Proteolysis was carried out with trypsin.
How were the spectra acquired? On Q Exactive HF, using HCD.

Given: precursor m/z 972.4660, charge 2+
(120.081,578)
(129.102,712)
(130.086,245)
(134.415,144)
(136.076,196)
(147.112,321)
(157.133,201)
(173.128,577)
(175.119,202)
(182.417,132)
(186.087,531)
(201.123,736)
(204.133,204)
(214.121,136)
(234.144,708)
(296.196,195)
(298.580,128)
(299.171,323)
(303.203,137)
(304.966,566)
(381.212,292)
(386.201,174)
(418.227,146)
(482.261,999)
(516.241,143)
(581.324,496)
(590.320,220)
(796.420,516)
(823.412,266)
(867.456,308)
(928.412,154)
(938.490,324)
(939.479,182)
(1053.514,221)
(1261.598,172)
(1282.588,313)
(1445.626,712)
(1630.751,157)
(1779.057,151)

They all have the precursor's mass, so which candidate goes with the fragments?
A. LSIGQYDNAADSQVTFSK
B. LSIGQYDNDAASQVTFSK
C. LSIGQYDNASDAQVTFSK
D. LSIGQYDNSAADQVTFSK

Candidate B.

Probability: 0.99
Explained peaks:
120.08: imm F
129.10: y1-H2O
130.09: y1-NH3
136.08: imm Y
147.11: y1
173.13: a2
186.09: int. GQ
201.12: b2
234.14: y2
296.20: b3-H2O
299.17: int. IGQ
381.21: y3
386.20: int. SIGQ
482.26: y4
581.32: y5
796.42: y7
867.46: y8
938.49: y9
1053.51: y10
1282.59: y12
1445.63: y13
1630.75: y15